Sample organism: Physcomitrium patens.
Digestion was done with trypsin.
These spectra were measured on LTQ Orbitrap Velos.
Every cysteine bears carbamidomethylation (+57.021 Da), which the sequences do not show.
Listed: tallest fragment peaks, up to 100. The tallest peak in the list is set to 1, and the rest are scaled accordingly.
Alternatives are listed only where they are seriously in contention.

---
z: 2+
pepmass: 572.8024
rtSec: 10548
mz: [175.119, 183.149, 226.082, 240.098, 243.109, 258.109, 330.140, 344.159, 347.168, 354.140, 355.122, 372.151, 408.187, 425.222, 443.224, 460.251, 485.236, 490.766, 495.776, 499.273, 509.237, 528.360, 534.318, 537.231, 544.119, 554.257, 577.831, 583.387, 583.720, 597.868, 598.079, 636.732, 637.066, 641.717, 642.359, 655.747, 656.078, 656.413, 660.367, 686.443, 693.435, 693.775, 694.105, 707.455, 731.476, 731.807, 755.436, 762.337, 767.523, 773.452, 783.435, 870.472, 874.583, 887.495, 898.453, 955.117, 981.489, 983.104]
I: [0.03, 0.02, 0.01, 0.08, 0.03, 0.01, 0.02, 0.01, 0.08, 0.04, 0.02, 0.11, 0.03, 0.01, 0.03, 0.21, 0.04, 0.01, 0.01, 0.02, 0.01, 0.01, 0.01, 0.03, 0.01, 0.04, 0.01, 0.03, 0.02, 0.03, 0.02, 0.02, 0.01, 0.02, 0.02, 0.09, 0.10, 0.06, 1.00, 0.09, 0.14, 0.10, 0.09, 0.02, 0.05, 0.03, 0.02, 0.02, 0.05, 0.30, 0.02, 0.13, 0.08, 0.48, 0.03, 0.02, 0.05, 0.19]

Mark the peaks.
175.119 = y1, 240.098 = b2-H2O, 243.109 = internal QN, 258.109 = b2, 330.140 = y3-NH3, 344.159 = a3, 347.168 = y3, 354.140 = b3-H2O, 355.122 = b3-NH3, 372.151 = b3, 443.224 = y4-NH3, 460.251 = y4, 485.236 = b4, 499.273 = y9-H2O^2, 554.257 = b5-H2O, 642.359 = y6-H2O, 660.367 = y6, 755.436 = y7-H2O, 773.452 = y7, 870.472 = y8-NH3, 887.495 = y8

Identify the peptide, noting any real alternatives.
- (+42.01)-SQNLSILGDR	0.99

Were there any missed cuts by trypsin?
None were missed.